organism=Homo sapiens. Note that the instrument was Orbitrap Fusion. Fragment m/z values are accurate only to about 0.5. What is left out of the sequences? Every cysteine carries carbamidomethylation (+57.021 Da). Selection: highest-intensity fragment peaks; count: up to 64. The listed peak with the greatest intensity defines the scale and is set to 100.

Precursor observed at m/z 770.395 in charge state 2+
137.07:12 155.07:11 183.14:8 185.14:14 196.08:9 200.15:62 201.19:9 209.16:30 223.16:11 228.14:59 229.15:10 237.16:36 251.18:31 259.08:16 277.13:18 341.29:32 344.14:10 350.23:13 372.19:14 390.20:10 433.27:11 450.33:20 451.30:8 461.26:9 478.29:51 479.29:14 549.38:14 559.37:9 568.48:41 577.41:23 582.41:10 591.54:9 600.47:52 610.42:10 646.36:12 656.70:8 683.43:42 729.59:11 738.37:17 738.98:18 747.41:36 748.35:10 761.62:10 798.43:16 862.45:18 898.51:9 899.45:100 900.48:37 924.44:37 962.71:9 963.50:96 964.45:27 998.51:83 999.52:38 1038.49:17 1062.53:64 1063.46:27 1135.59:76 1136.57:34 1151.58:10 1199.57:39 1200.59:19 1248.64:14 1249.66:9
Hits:
- NLLHVTDTGVGM[Oxidation]TR[Label:13C(6)15N(4)] (very strong)
Elemental formula: C57[13C]6H108N16[15N]4O22S
Theoretical neutral mass: 1538.7750 Da
Explained intensity: 44%
Backbone bonds with an ion: 9 of 13
Taxon: Homo sapiens
Measured neutral mass: 1538.775 Da
Order not fixed by the main ion series: N1-L2, G9-G11, M12-T13
Peak labels: [(963.50, "y9"), (1062.53, "y10"), (200.15, "a2"), (228.14, "b2"), (600.47, "y11^2+"), (478.29, "b4"), (1199.57, "y11"), (747.41, "y7"), (341.29, "b3"), (1063.46, "y10 isotope"), (964.45, "y9 isotope"), (577.41, "b5"), (450.33, "a4"), (1200.59, "y11 isotope"), (862.45, "y8"), (479.29, "b4 isotope"), (185.14, "y1"), (549.38, "a5"), (646.36, "y6"), (433.27, "y3"), (761.62, "parent-18^2+"), (748.35, "y7 isotope"), (559.37, "b5-18"), (461.26, "b4-17")]